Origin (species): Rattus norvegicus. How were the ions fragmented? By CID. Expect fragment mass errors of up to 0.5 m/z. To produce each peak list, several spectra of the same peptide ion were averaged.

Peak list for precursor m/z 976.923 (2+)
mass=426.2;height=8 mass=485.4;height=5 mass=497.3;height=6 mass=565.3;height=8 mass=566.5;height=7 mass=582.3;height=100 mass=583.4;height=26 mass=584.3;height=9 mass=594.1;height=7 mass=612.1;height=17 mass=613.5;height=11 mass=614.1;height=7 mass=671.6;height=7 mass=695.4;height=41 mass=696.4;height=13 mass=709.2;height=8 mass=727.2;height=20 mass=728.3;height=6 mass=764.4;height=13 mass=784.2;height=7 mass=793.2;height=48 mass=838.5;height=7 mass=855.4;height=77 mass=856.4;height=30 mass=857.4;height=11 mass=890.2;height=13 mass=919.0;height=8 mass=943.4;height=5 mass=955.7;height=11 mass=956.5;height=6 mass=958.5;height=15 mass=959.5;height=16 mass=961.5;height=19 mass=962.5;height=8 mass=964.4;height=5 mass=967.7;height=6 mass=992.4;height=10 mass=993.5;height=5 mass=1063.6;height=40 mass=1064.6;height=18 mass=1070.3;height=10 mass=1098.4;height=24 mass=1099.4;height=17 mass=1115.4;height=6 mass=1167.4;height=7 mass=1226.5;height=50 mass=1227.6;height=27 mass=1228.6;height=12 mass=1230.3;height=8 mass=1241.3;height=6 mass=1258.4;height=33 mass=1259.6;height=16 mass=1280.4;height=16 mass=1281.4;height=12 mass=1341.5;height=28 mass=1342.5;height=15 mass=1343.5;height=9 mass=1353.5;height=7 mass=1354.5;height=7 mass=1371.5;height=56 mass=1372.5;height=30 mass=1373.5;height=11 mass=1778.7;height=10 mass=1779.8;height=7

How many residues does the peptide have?
Length: 16 residues.

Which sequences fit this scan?
Q(-17.03)GAEGWDYAHC(+57.02)LPYFR
Match confidence: confident, 99%

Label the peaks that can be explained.
y(4): 582.3
y(6): 855.4
b(12): 1371.5
y(9): 1226.5
y(12)^2: 793.2
y(5): 695.4
y(8): 1063.6
b(11): 1258.4
b(12) 13C: 1372.5
y(6) 13C: 856.4
y(10): 1341.5
y(9) 13C: 1227.6
y(4) 13C: 583.4
b(10): 1098.4
b(7): 727.2
y(8) 13C: 1064.6
b(10) 13C: 1099.4
b(6): 612.1
b(11) 13C: 1259.6
y(10) 13C: 1342.5
y(11)^2: 764.4
y(5) 13C: 696.4
b(8): 890.2
b(15): 1778.7
y(7): 992.4
b(5): 426.2
y(4)-NH3: 565.3
b(7)-H2O: 709.2
b(12)-H2O: 1353.5
y(6)-NH3: 838.5
b(15) 13C: 1779.8
b(6)-H2O: 594.1
b(11)-NH3: 1241.3
b(7) 13C: 728.3
b(9)-H2O: 943.4
y(3): 485.4
y(7) 13C: 993.5

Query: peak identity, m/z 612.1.
Ion: b(6). m/z: 612.1. Corresponds to the first 6 residues (QGAEGW), charge 1+.

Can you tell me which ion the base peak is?
The ion observed at m/z 582.3 is y(4). It represents the last 4 residues (PYFR), charge 1+.

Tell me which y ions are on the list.
y3, y4, y5, y6, y7, y8, y9, y10, y11 and y12.

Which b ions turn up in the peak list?
b5, b6, b7, b8, b10, b11, b12 and b15.